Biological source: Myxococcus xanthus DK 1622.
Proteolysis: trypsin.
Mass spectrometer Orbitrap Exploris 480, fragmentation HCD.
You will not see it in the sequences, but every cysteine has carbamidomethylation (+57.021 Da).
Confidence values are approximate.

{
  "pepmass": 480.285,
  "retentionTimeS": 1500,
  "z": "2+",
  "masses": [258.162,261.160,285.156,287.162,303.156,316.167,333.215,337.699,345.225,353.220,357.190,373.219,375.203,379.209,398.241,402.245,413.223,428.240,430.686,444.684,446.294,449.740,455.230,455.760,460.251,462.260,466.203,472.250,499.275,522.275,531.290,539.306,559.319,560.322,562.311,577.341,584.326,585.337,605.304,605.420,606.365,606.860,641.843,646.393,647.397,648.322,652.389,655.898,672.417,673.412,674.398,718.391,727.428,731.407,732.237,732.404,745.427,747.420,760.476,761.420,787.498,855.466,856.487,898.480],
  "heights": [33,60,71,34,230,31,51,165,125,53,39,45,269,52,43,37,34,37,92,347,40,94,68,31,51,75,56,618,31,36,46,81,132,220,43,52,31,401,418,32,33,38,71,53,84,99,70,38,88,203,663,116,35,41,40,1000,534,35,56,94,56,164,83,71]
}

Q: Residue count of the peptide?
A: 9 residues.

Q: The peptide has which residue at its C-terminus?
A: The residue is lysine (K).

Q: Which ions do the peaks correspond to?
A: 333.22 (y3), 446.29 (y4), 577.34 (y5), 674.40 (y6), 337.70 (y6 2+), 745.43 (y7), 373.22 (y7 2+), 559.32 (y5-H2O), 560.32 (y5-NH3), 727.43 (y7-H2O), 413.22 (int. LAPM)

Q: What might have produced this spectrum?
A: TLAPMLSVK
Estimated probability: 95%
Next best: none close

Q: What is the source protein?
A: Methyl accepting chemotaxis protein (mcp, Q1D8X3), residues 74 to 82.

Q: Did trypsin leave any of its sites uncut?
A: Missed sites: 0.

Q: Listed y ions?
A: y3, y4, y5, y6 and y7.